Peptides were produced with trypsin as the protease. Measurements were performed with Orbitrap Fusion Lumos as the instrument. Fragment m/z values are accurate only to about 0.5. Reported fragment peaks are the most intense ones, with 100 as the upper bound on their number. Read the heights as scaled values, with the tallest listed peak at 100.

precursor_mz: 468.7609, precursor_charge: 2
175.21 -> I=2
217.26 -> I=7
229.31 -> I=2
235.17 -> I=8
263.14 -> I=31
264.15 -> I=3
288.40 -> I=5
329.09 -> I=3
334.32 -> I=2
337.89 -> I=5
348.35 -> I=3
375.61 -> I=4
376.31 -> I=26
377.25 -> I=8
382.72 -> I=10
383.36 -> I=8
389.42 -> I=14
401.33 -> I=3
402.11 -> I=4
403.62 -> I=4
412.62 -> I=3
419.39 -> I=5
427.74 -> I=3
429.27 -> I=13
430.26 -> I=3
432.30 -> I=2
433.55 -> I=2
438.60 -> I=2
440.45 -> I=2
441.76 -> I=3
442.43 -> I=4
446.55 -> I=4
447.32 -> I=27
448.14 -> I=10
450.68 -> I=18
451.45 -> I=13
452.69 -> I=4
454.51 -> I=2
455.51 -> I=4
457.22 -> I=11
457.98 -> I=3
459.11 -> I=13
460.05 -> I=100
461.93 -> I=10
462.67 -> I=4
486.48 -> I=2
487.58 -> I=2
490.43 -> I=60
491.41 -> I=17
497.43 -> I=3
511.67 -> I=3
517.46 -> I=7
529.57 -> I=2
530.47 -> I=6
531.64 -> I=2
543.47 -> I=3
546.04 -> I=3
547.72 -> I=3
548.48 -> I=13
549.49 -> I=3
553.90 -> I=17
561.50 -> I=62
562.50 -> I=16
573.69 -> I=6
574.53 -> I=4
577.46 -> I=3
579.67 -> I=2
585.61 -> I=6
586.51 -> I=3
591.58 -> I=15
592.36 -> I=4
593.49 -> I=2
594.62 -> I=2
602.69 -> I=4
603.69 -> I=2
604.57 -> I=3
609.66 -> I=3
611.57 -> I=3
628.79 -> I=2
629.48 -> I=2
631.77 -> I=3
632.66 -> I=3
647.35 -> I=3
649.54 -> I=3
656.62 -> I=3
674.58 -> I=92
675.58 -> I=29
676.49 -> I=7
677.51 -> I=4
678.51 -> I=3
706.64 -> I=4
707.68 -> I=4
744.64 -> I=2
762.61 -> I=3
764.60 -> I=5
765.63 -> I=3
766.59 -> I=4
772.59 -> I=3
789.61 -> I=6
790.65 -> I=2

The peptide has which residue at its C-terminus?
Arginine, R.

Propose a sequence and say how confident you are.
FDLATTLR (prob. 99%)

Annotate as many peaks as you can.
175.21 (y1) | 288.40 (y2) | 389.42 (y3) | 490.43 (y4) | 561.50 (y5) | 674.58 (y6) | 789.61 (y7) | 263.14 (b2) | 376.31 (b3) | 447.32 (b4) | 548.48 (b5) | 649.54 (b6) | 762.61 (b7) | 543.47 (y5-H2O) | 772.59 (y7-NH3) | 429.27 (b4-H2O) | 235.17 (a2) | 348.35 (a3) | 460.05 (prec-H2O^2+) | 377.25 (b3 isotope) | 430.26 (b4-H2O isotope) | 448.14 (b4 isotope) | 491.41 (y4 isotope) | 549.49 (b5 isotope) | 562.50 (y5 isotope) | 675.58 (y6 isotope) | 790.65 (y7 isotope)